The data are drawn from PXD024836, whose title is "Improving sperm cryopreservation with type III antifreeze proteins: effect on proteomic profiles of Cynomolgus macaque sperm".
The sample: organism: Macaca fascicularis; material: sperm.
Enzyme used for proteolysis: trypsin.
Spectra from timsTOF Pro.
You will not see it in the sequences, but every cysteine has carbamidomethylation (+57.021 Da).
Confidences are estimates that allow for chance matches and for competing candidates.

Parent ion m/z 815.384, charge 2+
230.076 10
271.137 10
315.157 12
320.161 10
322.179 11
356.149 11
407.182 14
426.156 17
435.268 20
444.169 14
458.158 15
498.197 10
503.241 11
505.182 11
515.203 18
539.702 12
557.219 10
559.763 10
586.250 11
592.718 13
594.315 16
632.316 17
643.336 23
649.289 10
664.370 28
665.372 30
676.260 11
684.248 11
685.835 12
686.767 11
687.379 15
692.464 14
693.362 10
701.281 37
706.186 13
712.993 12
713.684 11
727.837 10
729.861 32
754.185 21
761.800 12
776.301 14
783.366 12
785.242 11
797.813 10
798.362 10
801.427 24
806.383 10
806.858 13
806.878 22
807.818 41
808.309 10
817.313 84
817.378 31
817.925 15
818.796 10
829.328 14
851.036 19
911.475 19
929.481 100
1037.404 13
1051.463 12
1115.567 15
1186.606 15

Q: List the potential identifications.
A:
  GDGDVAWQHTQLFR [0.99]

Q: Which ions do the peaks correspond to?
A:
- y2, 322.179
- y3, 435.268
- y5, 664.370
- y6, 801.427
- y7, 929.481
- y8, 1115.567
- y9, 1186.606
- y10++, 643.336
- b3, 230.076
- b5, 444.169
- b6, 515.203
- b7, 701.281
- b8, 829.328
- y7-H2O, 911.475
- b5-H2O, 426.156
- precursor-H2O++, 806.383
- precursor-NH3++, 806.878

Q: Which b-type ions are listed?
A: b3, b5, b6, b7 and b8.

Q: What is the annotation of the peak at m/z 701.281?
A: The ion at m/z 701.281 is b7, corresponding to the first 7 residues (GDGDVAW), charge 1+.

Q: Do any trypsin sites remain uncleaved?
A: Zero.